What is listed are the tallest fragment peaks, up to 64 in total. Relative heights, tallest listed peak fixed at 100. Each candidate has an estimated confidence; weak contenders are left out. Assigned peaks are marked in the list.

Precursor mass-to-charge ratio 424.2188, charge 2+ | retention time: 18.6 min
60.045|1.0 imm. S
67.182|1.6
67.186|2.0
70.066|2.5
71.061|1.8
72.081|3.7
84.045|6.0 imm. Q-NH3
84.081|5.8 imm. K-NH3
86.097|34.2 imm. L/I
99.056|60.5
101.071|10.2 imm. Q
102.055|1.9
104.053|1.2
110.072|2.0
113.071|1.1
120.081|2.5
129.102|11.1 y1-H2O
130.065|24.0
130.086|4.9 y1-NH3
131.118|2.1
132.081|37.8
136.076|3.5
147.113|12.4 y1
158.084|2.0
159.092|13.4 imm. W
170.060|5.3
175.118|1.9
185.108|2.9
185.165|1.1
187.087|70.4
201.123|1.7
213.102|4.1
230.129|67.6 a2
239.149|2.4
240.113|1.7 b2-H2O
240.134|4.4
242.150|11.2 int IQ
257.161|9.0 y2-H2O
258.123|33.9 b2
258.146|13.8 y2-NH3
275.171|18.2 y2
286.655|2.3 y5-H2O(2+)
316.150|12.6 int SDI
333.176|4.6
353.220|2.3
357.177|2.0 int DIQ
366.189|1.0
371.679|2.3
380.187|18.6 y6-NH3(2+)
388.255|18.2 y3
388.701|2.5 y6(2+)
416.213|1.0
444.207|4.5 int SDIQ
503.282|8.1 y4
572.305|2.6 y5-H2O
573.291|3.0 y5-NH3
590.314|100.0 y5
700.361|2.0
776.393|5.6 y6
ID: AWSDIQK
Reliability: confident, 99%
Formula: C38H58N10O12; Explained intensity: 63%; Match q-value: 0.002; Observed mass: 846.423 Da; Order not fixed by the main ion series: none

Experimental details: Digestion was done with trypsin. These spectra were measured on Q Exactive Plus.